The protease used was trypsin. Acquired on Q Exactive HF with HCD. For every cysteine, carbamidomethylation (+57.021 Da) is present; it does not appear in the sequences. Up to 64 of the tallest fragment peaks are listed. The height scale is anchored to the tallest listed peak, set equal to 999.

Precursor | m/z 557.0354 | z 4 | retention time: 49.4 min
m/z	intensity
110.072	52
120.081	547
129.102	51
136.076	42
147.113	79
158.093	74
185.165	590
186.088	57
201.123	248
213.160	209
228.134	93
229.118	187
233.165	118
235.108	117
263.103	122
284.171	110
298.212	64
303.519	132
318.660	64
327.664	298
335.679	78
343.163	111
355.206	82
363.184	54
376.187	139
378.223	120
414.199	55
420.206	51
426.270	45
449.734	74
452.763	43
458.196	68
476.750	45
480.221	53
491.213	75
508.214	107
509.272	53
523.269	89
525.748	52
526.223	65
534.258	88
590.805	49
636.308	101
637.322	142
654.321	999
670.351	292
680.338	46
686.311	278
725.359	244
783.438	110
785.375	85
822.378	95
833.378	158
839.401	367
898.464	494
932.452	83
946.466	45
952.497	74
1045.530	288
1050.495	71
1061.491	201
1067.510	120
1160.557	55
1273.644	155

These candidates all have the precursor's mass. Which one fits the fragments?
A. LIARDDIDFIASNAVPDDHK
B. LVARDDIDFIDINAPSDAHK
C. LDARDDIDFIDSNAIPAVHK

Choose B, LVARDDIDFIDINAPSDAHK.

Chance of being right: 99%
Fragment ions: [(147.11, "y1"), (284.17, "y2"), (355.21, "y3"), (654.32, "y6"), (327.66, "y6++"), (725.36, "y7"), (363.18, "y7++"), (839.40, "y8"), (420.21, "y8++"), (476.75, "y9++"), (1067.51, "y10"), (534.26, "y10++"), (590.81, "y11++"), (213.16, "b2"), (670.35, "b6"), (335.68, "b6++"), (783.44, "b7"), (898.46, "b8"), (449.73, "b8++"), (1045.53, "b9"), (523.27, "b9++"), (1273.64, "b11"), (637.32, "b11++"), (129.10, "y1-H2O"), (636.31, "y6-H2O"), (318.66, "y6-H2O++"), (822.38, "y8-NH3"), (1050.50, "y10-NH3"), (525.75, "y10-NH3++"), (185.17, "a2"), (158.09, "NA-CO internal"), (186.09, "NA internal"), (201.12, "DI-CO internal"), (228.13, "IN internal"), (229.12, "DI internal"), (235.11, "DF-CO internal"), (263.10, "DF internal"), (343.16, "DIN internal"), (376.19, "IDF internal"), (414.20, "DINA internal"), (458.20, "ARDD internal"), (491.21, "DIDF internal"), (508.21, "PSDAH internal"), (110.07, "immonium H"), (120.08, "immonium F")]